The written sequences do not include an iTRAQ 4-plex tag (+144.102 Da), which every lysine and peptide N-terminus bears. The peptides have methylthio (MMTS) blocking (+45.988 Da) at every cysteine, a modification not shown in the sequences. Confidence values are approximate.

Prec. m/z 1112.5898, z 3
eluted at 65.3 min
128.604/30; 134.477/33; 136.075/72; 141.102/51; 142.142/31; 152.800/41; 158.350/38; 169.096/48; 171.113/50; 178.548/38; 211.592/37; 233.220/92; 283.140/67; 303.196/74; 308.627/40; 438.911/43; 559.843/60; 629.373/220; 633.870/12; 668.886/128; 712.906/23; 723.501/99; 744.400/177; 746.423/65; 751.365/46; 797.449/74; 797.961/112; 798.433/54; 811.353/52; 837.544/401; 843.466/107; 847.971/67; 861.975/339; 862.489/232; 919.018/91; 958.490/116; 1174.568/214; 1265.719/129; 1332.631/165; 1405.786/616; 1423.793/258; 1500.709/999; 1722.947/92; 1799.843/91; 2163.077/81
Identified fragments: 1500.709 = y16+; 1405.786 = b12-H2O+; 837.544 = b6+; 861.975 = b15++; 1423.793 = b12+; 629.373 = y7+; 1174.568 = y12+; 744.400 = y8+; 1332.631 = y14+; 1265.719 = b10+; 668.886 = b11++; 958.490 = y10+; 843.466 = y9+; 723.501 = b5+; 1722.947 = b15+; 1799.843 = y19+; 797.449 = b14++; 559.843 = b9-H2O++; 141.102 = int PA-CO; 171.113 = int IG; 169.096 = int PA
Candidates, best first:
- RLPVINPTTEASIGEIPAGTSEDVDAAVAAAR | 0.90
PTMs: only the fixed ones; Elemental formula: C140[13C]3H239N40[15N]O50; Calculated monoisotopic mass: 3334.7490 Da; Precursor mass error: -0.4 ppm; Matched intensity: 75%; Backbone bonds with an ion: 15 of 31; Order not shown by the fragments: R1-I5, P7-E10, P17-A18, G19-T20, S21-E22, A26-R32

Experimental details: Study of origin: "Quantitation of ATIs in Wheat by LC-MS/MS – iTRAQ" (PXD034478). The study covers Triticum aestivum and Triticum turgidum subsp. durum. Amylase/trypsin inhibitors (ATIs) were silenced in common wheat (Bobwhite, by RNAi) and durum wheat (Svevo, by CRISPR-Cas9 editing), and controls and silenced lines were compared by several LC-MS/MS quantitation approaches. In this iTRAQ dataset each durum or common wheat repetition combined the control cultivar (two channels) and one silenced line (two channels) in a 4-plex, fractionated into 12 high-pH fractions. The sample: material: wholemeal flour (grain); extract: total extractable protein (50% 1-propanol, Tris-HCl, DTT), tryptic peptides; itraq mix: control cultivar (114, 116) and ATI-silenced line (115, 117). Proteins were subjected to digestion with trypsin. What were the spectra measured on? Q Exactive HF.